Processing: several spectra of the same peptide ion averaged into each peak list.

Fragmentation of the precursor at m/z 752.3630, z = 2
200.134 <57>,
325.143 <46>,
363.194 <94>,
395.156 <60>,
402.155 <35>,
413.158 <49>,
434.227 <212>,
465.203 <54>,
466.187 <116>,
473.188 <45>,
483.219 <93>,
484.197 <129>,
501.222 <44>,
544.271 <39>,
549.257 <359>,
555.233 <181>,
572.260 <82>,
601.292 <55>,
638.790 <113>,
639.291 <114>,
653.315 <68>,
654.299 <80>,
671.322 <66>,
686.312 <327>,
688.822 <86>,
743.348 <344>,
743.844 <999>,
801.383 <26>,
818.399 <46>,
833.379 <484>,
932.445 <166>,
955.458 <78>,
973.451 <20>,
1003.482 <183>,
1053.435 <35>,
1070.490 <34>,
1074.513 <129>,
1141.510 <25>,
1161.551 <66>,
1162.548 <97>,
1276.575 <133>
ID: QVDSAAVFHN(deam)ASTR
Confidence: 0.99
Elemental formula: C63H98N20O23 | Theoretical neutral mass: 1502.7114 Da | Cleavages seen: 10 of 13 | Residues whose order the peaks leave open: Q1-V2, S12-R14
Peaks accounted for: {"363.194": "y3", "434.227": "y4", "549.257": "y5", "686.312": "y6", "833.379": "y7", "932.445": "y8", "1003.482": "y9", "1074.513": "y10", "1161.551": "y11", "1276.575": "y12", "638.790": "y12^2+", "501.222": "b5", "572.260": "b6", "671.322": "b7", "818.399": "b8", "955.458": "b9", "1141.510": "b11", "325.143": "b3-H2O", "413.158": "b4-NH3", "483.219": "b5-H2O", "484.197": "b5-NH3", "555.233": "b6-NH3", "653.315": "b7-H2O", "654.299": "b7-NH3", "200.134": "a2", "544.271": "a6", "743.348": "precursor-H2O^2+", "743.844": "precursor-NH3^2+", "639.291": "y12^2+ iso1"}

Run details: Origin (species): Zea mays. Dissociation method: CID.